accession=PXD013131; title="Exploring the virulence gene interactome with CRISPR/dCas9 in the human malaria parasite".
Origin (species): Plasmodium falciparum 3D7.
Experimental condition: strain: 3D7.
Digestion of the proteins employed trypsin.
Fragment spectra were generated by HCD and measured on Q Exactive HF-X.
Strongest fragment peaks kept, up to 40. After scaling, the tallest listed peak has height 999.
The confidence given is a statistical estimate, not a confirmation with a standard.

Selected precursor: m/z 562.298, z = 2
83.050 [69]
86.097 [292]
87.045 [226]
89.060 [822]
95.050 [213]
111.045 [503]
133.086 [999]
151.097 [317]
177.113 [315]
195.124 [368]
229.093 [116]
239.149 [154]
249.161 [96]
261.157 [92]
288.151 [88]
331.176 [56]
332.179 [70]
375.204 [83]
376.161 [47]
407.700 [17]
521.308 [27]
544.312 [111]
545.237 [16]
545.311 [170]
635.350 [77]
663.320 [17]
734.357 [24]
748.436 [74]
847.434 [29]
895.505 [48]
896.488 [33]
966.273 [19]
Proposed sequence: NNFLNFLNK - 90%
Share of listed intensity explained: 14% | Backbone bonds with an ion: 5 of 8 | Protein match: Debranching enzyme-associated ribonuclease, putative (PF3D7_1220400, Q8I5K9) | Protein positions: 13-21 | Protein's organism: Plasmodium falciparum | Observed mass: 1122.581 Da | Order not fixed by the main ion series: F6-L7, N8-K9
Peak assignments: y_2 +NK = 261.157 | y_4 +FL = 521.308 | y_5 +N = 635.350 | y_6 +L = 748.436 | y_7 +F = 895.505 | b_2 +NN = 229.093 | b_3 +F = 376.161 | Imm-L/I = 86.097